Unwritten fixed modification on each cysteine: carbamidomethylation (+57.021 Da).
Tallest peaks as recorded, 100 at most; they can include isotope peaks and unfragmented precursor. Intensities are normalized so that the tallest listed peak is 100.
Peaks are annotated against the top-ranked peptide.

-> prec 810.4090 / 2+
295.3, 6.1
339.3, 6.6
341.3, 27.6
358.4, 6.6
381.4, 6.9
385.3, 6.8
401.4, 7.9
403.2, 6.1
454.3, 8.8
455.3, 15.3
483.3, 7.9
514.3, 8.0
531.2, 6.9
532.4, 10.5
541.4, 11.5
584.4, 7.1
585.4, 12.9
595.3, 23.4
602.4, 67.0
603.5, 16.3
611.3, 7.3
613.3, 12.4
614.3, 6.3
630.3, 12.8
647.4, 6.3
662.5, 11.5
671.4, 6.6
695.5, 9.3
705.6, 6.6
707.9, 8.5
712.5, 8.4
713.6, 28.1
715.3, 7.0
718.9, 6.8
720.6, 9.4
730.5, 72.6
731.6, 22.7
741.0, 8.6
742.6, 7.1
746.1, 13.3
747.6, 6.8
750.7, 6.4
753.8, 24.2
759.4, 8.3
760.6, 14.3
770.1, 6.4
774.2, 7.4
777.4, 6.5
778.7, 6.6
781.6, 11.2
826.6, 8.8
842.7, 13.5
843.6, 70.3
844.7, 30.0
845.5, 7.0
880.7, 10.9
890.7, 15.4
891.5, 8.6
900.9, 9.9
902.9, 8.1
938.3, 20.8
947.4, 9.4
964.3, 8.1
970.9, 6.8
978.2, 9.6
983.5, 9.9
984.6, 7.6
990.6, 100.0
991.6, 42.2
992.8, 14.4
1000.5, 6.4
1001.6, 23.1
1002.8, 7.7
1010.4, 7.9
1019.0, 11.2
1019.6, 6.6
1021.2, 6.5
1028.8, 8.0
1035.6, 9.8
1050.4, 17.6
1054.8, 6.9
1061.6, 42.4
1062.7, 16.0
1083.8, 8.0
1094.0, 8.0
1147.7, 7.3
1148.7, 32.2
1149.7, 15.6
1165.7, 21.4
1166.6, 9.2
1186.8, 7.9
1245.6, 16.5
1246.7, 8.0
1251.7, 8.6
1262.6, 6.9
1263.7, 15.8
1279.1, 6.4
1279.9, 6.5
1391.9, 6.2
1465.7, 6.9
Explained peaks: 341.3: y2, 358.4: b3, 454.3: b4-H2O, 455.3: b4-NH3 or y3, 541.4: b5-H2O, 584.4: y4-H2O, 585.4: y4-NH3, 602.4: y4, 603.5: y4 isotope, 613.3: b6-NH3, 614.3: b6-NH3 isotope, 630.3: b6, 712.5: y5-H2O, 730.5: y5, 731.6: y5 isotope, 759.4: b7-H2O, 777.4: b7, 843.6: y6, 844.7: y6 isotope, 990.6: y7, 991.6: y7 isotope, 1000.5: b9-H2O, 1001.6: b9-NH3, 1061.6: y8, 1062.7: y8 isotope, 1147.7: b10-H2O, 1148.7: y9, 1149.7: y9 isotope, 1165.7: b10, 1166.6: b10 isotope, 1251.7: a11, 1262.6: b11-NH3, 1391.9: y11, 1465.7: b12
ID: LDENSAFLQFNWK(+8) [secure, 99%]
Mass error: +10.1 ppm
Backbone bonds with an ion: 11 of 12
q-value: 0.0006
Protein match: Spectrin alpha chain, non-erythrocytic 1 (Sptan1, P16546)
Observed mass: 1618.803 Da
Residues the ladder does not order: L1-D2

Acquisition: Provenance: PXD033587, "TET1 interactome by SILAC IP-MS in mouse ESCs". Material from Mus musculus was analysed. The study asks whether TET1 has catalytic activity-independent functions at bivalent genes in mouse embryonic stem cells by mapping its protein interactome. FLAG-tagged TET1 immunoprecipitates were compared with empty-vector immunoprecipitates by SILAC, in two label-swapped biological replicates. The sample: material: embryonic stem cells; silac mix: empty vector IP (light) vs Tet1 FLAG IP (heavy). The digestion used trypsin. Fragment spectra were generated by CID and measured on LTQ Orbitrap Velos. Fragment tolerance: 0.5 m/z.